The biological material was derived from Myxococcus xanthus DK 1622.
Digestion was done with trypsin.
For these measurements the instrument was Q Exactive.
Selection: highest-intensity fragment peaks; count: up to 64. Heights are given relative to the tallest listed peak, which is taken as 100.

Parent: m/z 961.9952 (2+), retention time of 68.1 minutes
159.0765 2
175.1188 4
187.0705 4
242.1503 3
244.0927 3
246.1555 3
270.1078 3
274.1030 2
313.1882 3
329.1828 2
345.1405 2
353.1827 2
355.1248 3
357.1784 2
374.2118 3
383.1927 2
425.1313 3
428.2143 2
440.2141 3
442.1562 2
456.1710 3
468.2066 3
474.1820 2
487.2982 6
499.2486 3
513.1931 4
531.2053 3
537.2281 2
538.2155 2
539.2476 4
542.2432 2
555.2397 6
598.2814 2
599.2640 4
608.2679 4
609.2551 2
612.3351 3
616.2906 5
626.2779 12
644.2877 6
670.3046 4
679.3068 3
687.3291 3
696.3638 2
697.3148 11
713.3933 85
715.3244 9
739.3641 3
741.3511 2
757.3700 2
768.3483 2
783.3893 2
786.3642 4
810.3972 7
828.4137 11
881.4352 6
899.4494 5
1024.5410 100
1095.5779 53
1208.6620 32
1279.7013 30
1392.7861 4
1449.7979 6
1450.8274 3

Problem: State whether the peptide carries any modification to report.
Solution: No modifications to list.

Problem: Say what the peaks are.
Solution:
- 175.1188: y1+ +R
- 246.1555: y2+ +A
- 374.2118: y3+ +Q
- 487.2982: y4+ +L
- 713.3933: y6+ +PE
- 1024.5410: y9+ +PVD
- 1208.6620: y11+ +LA
- 1279.7013: y12+ +A
- 1392.7861: y13+ +L
- 1449.7979: y14+ +G
- 159.0765: b2+ +AS
- 345.1405: b4+ +EG
- 474.1820: b5+ +E
- 531.2053: b6+ +G
- 644.2877: b7+ +L
- 715.3244: b8+ +A
- 828.4137: b9+ +L
- 899.4494: b10+ +A
- 696.3638: y6-NH3+
- 270.1078: b3-H2O+
- 456.1710: b5-H2O+
- 513.1931: b6-H2O+
- 626.2779: b7-H2O+
- 697.3148: b8-H2O+
- 810.3972: b9-H2O+
- 881.4352: b10-H2O+
- 616.2906: a7+
- 687.3291: a8+
- 187.0705: EG internal
- 242.1503: LQ internal
- 244.0927: GEG internal
- 274.1030: SEG internal
- 313.1882: LQA internal
- 357.1784: GEGL internal
- 383.1927: APVD internal

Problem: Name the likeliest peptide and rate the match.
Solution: ASEGEGLALAPVDPELQAR
Confidence: very high, 99%

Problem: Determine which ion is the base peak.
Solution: m/z 1024.5410 is labelled y9+, which refers to the last 9 residues (PVDPELQAR), charge 1+.